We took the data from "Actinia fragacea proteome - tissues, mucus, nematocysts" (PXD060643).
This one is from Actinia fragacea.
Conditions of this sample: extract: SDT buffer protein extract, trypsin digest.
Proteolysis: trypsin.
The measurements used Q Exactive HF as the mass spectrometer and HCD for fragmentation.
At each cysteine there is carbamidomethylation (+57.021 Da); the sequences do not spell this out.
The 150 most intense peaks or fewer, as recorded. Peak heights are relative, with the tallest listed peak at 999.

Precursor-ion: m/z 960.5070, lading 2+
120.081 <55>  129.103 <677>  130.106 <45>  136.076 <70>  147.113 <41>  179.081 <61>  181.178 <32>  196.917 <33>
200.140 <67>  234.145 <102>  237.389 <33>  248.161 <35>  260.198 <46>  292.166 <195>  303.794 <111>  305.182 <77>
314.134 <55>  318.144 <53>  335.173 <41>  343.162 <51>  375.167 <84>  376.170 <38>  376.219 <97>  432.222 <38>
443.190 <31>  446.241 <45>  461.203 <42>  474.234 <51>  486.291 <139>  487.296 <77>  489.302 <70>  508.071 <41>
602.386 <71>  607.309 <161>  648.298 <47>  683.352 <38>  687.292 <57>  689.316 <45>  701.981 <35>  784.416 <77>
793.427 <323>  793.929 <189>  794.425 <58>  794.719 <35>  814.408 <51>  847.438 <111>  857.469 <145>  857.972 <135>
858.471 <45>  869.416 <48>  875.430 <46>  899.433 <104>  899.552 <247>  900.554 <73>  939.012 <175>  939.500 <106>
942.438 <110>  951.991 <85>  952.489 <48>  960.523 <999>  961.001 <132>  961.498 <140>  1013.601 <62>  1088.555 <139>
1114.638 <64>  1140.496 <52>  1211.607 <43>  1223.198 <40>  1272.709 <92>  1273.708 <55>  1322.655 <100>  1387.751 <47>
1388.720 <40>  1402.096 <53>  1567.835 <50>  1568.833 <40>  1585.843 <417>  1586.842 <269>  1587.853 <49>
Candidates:
  [+43.0058]-YKPTDGTTNPSLILAASK: 85%
  something else: 15%
Modifications: carbamylation on the N-terminus | Chemical formula: C84H138N22O29 | Calculated monoisotopic mass: 1919.0000 Da | Mass error: -0.3 ppm | Intensity explained: 50% | Backbone bonds with an ion: 14 of 17 | Observed mass: 1918.999 Da
Annotation:
m/z 129.103: y1-H2O
m/z 130.106: y1-H2O iso1
m/z 136.076: imm Y
m/z 147.113: y1
m/z 179.081: a1
m/z 234.145: y2
m/z 305.182: y3
m/z 314.134: PTD internal
m/z 318.144: b2-NH3
m/z 335.173: b2
m/z 376.219: y4
m/z 432.222: b3
m/z 489.302: y5
m/z 602.386: y6
m/z 648.298: b5
m/z 784.416: y16-H2O^2
m/z 793.427: y16^2
m/z 793.929: y16^2 iso1
m/z 794.425: y16^2 iso2
m/z 857.469: y17^2
m/z 857.972: y17^2 iso1
m/z 858.471: y17^2 iso2
m/z 899.552: y9
m/z 900.554: y9 iso1
m/z 951.991: precursor-NH3^2
m/z 952.489: precursor-NH3^2 iso1
m/z 1013.601: y10
m/z 1114.638: y11
m/z 1272.709: y13
m/z 1273.708: y13 iso1
m/z 1387.751: y14
m/z 1567.835: y16-H2O
m/z 1568.833: y16-H2O iso1
m/z 1585.843: y16
m/z 1586.842: y16 iso1
m/z 1587.853: y16 iso2